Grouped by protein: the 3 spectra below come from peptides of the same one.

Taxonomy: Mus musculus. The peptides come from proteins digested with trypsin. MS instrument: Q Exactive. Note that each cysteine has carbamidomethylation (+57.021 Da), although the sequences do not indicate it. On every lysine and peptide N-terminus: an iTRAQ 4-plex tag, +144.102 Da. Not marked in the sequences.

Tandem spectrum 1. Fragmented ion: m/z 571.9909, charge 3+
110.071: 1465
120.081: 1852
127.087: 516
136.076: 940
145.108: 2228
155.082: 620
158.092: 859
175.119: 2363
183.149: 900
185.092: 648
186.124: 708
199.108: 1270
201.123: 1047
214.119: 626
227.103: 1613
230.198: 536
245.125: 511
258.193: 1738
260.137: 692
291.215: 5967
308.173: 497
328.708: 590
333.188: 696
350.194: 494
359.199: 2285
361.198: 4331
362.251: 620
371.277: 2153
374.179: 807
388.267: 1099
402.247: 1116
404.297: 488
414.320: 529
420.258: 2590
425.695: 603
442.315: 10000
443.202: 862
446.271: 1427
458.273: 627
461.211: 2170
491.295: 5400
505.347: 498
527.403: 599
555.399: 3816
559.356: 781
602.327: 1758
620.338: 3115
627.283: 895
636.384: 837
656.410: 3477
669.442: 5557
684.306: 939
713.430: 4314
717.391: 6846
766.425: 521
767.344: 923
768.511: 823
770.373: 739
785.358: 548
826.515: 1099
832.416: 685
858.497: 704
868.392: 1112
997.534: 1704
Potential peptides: {"IIAINVNDPEAEK": "very strong, 99%"}
Fragment annotation: tag ion at 145.108, internal NV-CO at 186.124, internal PE-CO at 199.108, internal NV at 214.119, internal PE at 227.103, a1 at 230.198, b1 at 258.193, y1 at 291.215, y5-H2O(2+) at 350.194, y5(2+) at 359.199, b2 at 371.277, y2-H2O at 402.247, a3 at 414.320, y2 at 420.258, b3 at 442.315, y3 at 491.295, a4 at 527.403, b4 at 555.399, y4-H2O at 602.327, y4 at 620.338, b5 at 669.442, y5 at 717.391, b6 at 768.511, y6 at 832.416

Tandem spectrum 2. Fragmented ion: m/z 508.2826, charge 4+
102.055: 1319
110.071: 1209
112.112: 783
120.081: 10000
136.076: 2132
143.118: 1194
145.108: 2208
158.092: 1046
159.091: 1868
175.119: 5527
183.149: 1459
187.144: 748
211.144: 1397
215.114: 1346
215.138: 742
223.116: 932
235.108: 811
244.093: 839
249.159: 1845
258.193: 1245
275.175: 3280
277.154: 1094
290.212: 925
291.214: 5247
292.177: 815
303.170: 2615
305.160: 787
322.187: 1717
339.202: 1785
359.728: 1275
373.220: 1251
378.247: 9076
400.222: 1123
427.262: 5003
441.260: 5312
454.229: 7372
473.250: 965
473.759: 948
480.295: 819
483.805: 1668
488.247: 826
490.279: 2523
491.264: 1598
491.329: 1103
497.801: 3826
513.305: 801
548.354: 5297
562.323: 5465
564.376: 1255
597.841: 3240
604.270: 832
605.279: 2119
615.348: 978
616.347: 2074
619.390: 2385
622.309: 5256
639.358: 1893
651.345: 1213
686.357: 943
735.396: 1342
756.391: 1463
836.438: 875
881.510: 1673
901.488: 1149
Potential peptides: {"FKPGYLEATLNWFR": "very strong, 99%"}
Fragment annotation: immonium E at 102.055, immonium F at 120.081, immonium Y at 136.076, tag ion at 145.108, y1-NH3 at 158.092, immonium W at 159.091, y1 at 175.119, internal TL-CO at 187.144, internal TL at 215.138, internal YL-CO at 249.159, internal YL at 277.154, b1 at 292.177, y2-NH3 at 305.160, y2 at 322.187, b4(2+) at 359.728, internal ATLN at 400.222, b5(2+) at 441.260, b6(2+) at 497.801, b7(2+) at 562.323, b2 at 564.376, b8(2+) at 597.841, y4-NH3 at 605.279, y4 at 622.309, b9-H2O(2+) at 639.358, y5 at 735.396, y6 at 836.438, b5 at 881.510

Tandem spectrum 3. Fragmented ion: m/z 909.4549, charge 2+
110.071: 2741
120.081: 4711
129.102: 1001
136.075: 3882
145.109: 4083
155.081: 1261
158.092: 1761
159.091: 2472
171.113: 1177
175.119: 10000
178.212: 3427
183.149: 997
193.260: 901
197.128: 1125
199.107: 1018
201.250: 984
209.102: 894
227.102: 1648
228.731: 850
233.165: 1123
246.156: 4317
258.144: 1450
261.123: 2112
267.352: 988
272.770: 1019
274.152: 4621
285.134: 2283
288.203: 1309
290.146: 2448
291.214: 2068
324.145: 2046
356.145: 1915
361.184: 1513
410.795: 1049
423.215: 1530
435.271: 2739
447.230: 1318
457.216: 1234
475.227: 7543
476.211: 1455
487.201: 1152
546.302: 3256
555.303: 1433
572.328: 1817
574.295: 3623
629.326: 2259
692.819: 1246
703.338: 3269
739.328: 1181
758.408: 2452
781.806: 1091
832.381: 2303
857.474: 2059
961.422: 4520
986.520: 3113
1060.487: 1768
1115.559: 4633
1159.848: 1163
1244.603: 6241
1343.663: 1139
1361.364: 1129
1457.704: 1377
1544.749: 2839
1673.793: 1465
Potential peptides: {"ESNVEEEVWHFLR": "strong, 90%"}
Fragment annotation: immonium H at 110.071, immonium F at 120.081, tag ion at 145.109, y1-NH3 at 158.092, immonium W at 159.091, y1 at 175.119, a1 at 246.156, b1 at 274.152, internal HF at 285.134, y2 at 288.203, internal WH at 324.145, b2 at 361.184, internal VWH at 423.215, y3 at 435.271, a3 at 447.230, b3-H2O at 457.216, b3 at 475.227, internal VEEE at 487.201, a4 at 546.302, y4-NH3 at 555.303, y4 at 572.328, b4 at 574.295, b5 at 703.338, y5 at 758.408, b6 at 832.381, y6 at 857.474, b7 at 961.422, y7 at 986.520, b8 at 1060.487, y8 at 1115.559, y9 at 1244.603, y10 at 1343.663, y11 at 1457.704, y12 at 1544.749

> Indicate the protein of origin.
Inorganic pyrophosphatase 2, mitochondrial (Ppa2, Q91VM9).

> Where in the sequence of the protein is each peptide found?
IIAINVNDPEAEK (199-211), FKPGYLEATLNWFR (221-234), ESNVEEEVWHFLR (317-329).

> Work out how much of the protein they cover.
A total of 40 of 330 residues (12%).